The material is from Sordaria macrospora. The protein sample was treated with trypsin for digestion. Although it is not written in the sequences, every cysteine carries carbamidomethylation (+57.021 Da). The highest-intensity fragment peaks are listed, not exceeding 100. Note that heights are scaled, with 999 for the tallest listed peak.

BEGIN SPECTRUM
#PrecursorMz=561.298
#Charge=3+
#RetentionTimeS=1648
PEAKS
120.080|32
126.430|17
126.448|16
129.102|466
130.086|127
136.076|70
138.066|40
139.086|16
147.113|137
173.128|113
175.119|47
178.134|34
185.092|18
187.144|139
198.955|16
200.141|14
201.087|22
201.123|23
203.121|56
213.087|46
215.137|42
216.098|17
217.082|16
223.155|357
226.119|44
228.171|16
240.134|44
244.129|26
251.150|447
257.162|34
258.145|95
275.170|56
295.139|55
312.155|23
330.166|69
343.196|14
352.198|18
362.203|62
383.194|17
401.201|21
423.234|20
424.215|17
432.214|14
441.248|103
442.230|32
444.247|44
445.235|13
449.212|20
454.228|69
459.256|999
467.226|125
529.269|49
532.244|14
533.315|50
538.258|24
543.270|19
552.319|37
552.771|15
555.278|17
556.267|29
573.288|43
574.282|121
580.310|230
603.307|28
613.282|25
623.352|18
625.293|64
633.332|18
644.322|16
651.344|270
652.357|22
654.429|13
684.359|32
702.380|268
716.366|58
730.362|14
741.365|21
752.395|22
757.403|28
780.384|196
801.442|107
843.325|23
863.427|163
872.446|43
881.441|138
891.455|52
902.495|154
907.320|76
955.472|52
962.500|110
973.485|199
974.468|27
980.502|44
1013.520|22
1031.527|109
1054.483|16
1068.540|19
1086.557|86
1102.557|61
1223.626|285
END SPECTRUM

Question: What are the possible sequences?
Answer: HLTDLAETVKDPSQK - firm

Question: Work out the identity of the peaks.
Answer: 147.113 (y1), 275.170 (y2), 362.203 (y3), 459.256 (y4), 574.282 (y5), 702.380 (y6), 801.442 (y7), 902.495 (y8), 1031.527 (y9), 1102.557 (y10), 716.366 (y13 2+), 251.150 (b2), 352.198 (b3), 467.226 (b4), 580.310 (b5), 651.344 (b6), 780.384 (b7), 881.441 (b8), 980.502 (b9), 1223.626 (b11), 129.102 (y1-H2O), 130.086 (y1-NH3), 257.162 (y2-H2O), 258.145 (y2-NH3), 441.248 (y4-H2O), 442.230 (y4-NH3), 556.267 (y5-H2O), 684.359 (y6-H2O), 1013.520 (y9-H2O), 543.270 (y10-NH3 2+), 449.212 (b4-H2O), 633.332 (b6-H2O), 863.427 (b8-H2O), 432.214 (b8-H2O 2+), 962.500 (b9-H2O), 603.307 (b11-H2O 2+), 223.155 (a2), 623.352 (a6), 752.395 (a7), 173.128 (internal TV-CO), 185.092 (internal PS), 187.144 (internal LT-CO), 201.087 (internal AE), 201.123 (internal TV), 213.087 (internal DP), 215.137 (internal LT), 216.098 (internal SQ), 217.082 (internal TD), 228.171 (internal VK), 244.129 (internal KD), 312.155 (internal LTD-H2O), 330.166 (internal LTD), 343.196 (internal VKD), 401.201 (internal TDLA), 444.247 (internal TVKD)

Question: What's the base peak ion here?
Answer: m/z 459.256, ion y4, the last 4 residues (PSQK), charge 1+.

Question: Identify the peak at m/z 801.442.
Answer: The peak at m/z 801.442 belongs to y7, i.e. the last 7 residues (VKDPSQK), charge 1+.

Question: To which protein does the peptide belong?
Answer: UTP--glucose-1-phosphate uridylyltransferase (SMACR_04810, A0A8S8ZWD4), residues 52 to 66.